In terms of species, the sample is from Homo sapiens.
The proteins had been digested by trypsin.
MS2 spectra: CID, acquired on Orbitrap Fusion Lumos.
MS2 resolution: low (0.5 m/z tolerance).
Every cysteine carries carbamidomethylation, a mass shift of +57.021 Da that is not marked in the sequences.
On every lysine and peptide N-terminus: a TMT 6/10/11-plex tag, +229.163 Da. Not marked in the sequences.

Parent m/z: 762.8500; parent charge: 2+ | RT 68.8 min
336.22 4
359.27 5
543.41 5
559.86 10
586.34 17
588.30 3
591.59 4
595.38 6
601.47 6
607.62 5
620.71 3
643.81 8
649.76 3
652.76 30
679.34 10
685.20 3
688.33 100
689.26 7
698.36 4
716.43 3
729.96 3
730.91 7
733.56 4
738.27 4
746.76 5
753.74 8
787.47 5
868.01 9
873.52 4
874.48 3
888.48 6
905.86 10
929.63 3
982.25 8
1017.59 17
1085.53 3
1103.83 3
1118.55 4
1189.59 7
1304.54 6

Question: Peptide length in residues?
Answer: 12 residues long.

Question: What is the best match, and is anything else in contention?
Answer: ELEDATETADAM
Est. probability: 99%

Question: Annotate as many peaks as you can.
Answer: y3+ at 336.22, b1+ at 359.27, b3+ at 601.47, a4+ at 688.33, b4-H2O+ at 698.36, b4+ at 716.43, y7+ at 738.27, precursor-H2O++ at 753.74, b5+ at 787.47, b6+ at 888.48, b7+ at 1017.59, b8+ at 1118.55, b9+ at 1189.59, b10+ at 1304.54

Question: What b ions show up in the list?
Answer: b1, b3, b4, b5, b6, b7, b8, b9 and b10.

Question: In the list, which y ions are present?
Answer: y3 and y7.